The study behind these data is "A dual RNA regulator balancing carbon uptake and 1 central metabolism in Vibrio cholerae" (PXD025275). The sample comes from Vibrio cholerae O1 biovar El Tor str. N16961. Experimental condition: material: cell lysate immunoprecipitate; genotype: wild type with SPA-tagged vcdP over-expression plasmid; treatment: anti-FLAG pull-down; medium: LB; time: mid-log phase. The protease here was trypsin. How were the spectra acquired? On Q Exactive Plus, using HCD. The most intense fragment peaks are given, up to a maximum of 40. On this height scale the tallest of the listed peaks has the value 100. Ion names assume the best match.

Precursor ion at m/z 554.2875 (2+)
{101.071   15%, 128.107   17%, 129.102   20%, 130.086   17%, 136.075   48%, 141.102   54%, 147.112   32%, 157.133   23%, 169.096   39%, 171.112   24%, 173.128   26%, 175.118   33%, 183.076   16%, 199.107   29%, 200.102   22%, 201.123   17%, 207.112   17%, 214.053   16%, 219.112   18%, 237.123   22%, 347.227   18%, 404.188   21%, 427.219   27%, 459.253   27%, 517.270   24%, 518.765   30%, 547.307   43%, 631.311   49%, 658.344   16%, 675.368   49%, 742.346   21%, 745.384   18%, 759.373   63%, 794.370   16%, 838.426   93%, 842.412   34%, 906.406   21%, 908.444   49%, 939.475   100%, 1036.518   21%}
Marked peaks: 147.112 = y(1)+, 347.227 = y(3)+, 547.307 = y(5)+, 675.368 = y(6)+, 838.426 = y(7)+, 939.475 = y(8)+, 1036.518 = y(9)+, 518.765 = y(9)++, 169.096 = b(2)+, 129.102 = y(1)-H2O+, 130.086 = y(1)-NH3+, 658.344 = y(6)-NH3+, 141.102 = a(2)+, 171.112 = internal-PT-CO, 173.128 = internal-TV-CO, 199.107 = internal-PT, 200.102 = internal-QA, 201.123 = internal-TV, 101.071 = immonium Q, 136.075 = immonium Y
Proposed peptide: APTYQAETVK
How sure: confident, 99%
Intensity explained: 57%; Backbone bonds with an ion: 7 of 9; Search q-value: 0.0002; Protein: protein-N(pi)-phosphohistidine--D-fructose phosphotransferase (VC_1826, Q9KR21); Position in protein: 260-269; Protein's organism: Vibrio cholerae; Precursor neutral mass: 1106.560 Da